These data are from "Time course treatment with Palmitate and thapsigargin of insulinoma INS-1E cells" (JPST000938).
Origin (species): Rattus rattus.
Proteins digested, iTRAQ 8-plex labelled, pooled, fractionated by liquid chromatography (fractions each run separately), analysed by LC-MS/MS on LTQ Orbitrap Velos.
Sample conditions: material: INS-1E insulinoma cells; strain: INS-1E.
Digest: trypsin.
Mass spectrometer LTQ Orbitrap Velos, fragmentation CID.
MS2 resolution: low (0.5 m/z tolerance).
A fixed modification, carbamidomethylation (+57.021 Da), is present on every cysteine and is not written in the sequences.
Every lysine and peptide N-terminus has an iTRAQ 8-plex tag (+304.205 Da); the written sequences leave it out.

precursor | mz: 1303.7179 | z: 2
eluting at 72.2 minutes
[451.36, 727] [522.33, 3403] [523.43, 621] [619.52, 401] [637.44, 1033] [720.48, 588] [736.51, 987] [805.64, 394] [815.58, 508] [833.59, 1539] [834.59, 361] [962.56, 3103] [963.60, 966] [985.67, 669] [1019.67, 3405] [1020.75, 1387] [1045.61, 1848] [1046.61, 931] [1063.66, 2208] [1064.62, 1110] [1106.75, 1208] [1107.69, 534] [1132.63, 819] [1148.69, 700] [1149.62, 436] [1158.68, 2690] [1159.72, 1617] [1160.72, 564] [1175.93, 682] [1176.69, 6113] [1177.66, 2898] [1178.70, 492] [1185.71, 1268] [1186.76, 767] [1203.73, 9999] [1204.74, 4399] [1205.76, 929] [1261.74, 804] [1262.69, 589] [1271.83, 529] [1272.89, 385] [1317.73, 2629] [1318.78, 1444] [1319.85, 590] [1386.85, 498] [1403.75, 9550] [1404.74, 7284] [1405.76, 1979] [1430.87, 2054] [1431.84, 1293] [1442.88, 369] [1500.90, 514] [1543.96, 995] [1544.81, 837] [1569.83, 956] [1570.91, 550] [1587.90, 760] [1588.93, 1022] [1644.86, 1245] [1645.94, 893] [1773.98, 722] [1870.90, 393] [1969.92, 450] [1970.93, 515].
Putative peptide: GPCTLETLINPSPSVVDAK (confidence 99%)
Mods: only the fixed ones
Formula: C100[13C]14H192N28[15N]2O36S
Calculated monoisotopic mass: 2605.4247 Da
Mass error: -1.3 ppm
Bond coverage: 13 of 18
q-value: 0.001
Neutral mass: 2605.421 Da
Matched peaks:
m/z 451.36: y1
m/z 522.33: y2
m/z 523.43: y2 13C
m/z 637.44: y3
m/z 720.48: b4
m/z 736.51: y4
m/z 805.64: a5
m/z 815.58: b5-18
m/z 833.59: b5
m/z 834.59: b5 13C
m/z 962.56: b6
m/z 963.60: b6 13C
m/z 1019.67: y7
m/z 1020.75: y7 13C
m/z 1045.61: b7-18
m/z 1046.61: b7-18 13C
m/z 1063.66: b7
m/z 1064.62: b7 13C
m/z 1106.75: y8
m/z 1107.69: y8 13C
m/z 1148.69: a8
m/z 1158.68: b8-18
m/z 1159.72: b8-18 13C
m/z 1176.69: b8
m/z 1177.66: b8 13C
m/z 1185.71: y9-18
m/z 1203.73: y9
m/z 1204.74: y9 13C
m/z 1261.74: a9
m/z 1271.83: b9-18
m/z 1272.89: b9-18 13C
m/z 1317.73: y10
m/z 1318.78: y10 13C
m/z 1386.85: b10-17
m/z 1403.75: b10
m/z 1404.74: b10 13C
m/z 1430.87: y11
m/z 1431.84: y11 13C
m/z 1500.90: b11
m/z 1543.96: y12
m/z 1544.81: y12 13C
m/z 1569.83: b12-18
m/z 1587.90: b12
m/z 1644.86: y13
m/z 1645.94: y13 13C
m/z 1773.98: y14
m/z 1870.90: b15